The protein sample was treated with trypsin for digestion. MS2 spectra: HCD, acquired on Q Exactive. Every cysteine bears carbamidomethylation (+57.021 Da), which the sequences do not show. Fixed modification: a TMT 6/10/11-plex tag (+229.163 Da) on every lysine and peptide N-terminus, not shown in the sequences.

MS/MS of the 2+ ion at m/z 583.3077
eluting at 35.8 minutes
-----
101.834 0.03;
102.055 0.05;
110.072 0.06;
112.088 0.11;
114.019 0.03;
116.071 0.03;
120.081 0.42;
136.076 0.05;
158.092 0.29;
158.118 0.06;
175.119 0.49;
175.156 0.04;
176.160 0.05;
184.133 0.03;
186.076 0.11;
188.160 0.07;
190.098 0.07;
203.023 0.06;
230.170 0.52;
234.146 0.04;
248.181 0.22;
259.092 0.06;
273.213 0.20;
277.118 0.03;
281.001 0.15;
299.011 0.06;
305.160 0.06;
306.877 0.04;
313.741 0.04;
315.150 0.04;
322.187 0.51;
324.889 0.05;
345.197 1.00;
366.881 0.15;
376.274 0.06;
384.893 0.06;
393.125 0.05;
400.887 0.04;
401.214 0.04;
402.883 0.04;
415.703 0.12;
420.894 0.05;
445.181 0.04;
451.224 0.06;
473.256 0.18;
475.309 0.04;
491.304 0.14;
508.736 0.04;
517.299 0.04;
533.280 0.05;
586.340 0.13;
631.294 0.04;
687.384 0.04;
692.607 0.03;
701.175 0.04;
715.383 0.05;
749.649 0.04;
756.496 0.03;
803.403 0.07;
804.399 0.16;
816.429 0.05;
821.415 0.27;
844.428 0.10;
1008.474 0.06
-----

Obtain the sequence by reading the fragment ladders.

The precursor ion (m/z 583.3077, charge 2+) has a neutral mass of 1164.601 Da.

y-ion series, C-terminus onward, starting at 19.018 (water plus a proton):
y1 175.119: +156.101 = R
y2 322.187: +147.068 = F
y? 821.415: +499.228 = an unassigned stretch
Step from the last y ion to MH+: 344.19 = D with the terminal +229.16

Start at 1.007 (a proton) and follow the b series from the N-terminus:
b1 345.197: +344.190 = D with the terminal +229.16
b2 473.256: +128.059 = Q
b3 586.340: +113.084 = L/I
b4 715.383: +129.043 = E
b5 844.428: +129.045 = E
Delta (MH+ - H2O - last b): 303.17 = possibly F + R (order not shown)

The match is the peptide DQLEEFR. Its calculated mass is 1164.598 Da. Note that the steps do not separate L from I.

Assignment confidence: very high, 99%
Peak assignments:
  102.06 Imm-E
  112.09 Imm-R-NH3
  120.08 Imm-F
  158.09 y1-NH3
  175.12 y1
  230.17 tag ion
  259.09 EE internal
  277.12 EF internal
  305.16 y2-NH3
  322.19 y2
  345.20 b1
  473.26 b2
  586.34 b3
  687.38 a4
  715.38 b4
  803.40 y6-H2O
  816.43 a5
  821.42 y6
  844.43 b5